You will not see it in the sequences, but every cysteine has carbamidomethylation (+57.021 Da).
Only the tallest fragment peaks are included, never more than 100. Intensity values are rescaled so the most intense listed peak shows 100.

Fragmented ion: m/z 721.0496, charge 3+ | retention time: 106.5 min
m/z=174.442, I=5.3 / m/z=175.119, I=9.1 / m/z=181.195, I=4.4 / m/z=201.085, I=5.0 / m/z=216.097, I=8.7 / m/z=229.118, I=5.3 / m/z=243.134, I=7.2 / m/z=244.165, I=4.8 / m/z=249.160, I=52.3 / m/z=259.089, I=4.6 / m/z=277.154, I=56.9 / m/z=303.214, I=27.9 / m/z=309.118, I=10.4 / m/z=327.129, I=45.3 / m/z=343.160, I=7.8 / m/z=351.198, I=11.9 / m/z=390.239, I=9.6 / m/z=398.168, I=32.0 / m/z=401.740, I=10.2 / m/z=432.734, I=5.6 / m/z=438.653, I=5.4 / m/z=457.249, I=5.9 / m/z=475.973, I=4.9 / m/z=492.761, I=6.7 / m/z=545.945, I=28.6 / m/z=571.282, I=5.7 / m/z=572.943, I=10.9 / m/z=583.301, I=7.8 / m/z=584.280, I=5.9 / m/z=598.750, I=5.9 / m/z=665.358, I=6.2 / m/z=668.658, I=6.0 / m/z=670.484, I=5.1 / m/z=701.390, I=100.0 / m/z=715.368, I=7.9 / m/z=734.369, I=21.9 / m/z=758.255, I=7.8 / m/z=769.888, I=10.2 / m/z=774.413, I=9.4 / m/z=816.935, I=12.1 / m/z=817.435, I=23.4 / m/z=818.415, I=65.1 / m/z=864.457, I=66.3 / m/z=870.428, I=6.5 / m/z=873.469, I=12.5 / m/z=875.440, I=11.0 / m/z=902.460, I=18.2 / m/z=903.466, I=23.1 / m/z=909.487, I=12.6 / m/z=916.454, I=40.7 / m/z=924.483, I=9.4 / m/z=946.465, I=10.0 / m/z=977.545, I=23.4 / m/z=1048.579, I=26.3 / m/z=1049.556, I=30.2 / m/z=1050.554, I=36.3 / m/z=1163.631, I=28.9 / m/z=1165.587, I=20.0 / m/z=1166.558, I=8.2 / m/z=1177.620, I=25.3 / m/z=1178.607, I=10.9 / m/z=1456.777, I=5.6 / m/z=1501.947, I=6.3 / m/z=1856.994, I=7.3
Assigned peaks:
  175.119 y1
  216.097 b2
  303.214 y2
  327.129 b3-NH3
  343.160 int(IND)
  351.198 y6 2+
  398.168 b4-NH3
  432.734 y7 2+
  701.390 y6
  816.935 y14 2+
  817.435 y14 2+ iso1
  864.457 y7
  870.428 b8
  873.469 y15 2+
  977.545 y8
  1048.579 y9
  1165.587 b11-H2O
  1166.558 b11-NH3
  1177.620 y10
Leading candidate: QSQAINDLLEAIYPSVDKR with an M+1 precursor
Posterior probability: 90%
Alternative assignments: none
Matched intensity: 42%; Protein match: Zinc finger protein 800 (ZNF800, Q2TB10); Protein positions: 109-127; Observed mass: 2160.127 Da (M+1 peak); Order taken from the database: Q1-S2, Q3-A4, N6-L8, P14-D17

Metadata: Organism: Homo sapiens. Sample conditions: strain: U2OS; treatment: untreated; time: 0 h; extract: His10-SUMO-2 conjugate purification (denaturing). Proteolysis: trypsin. Acquired with HCD fragmentation.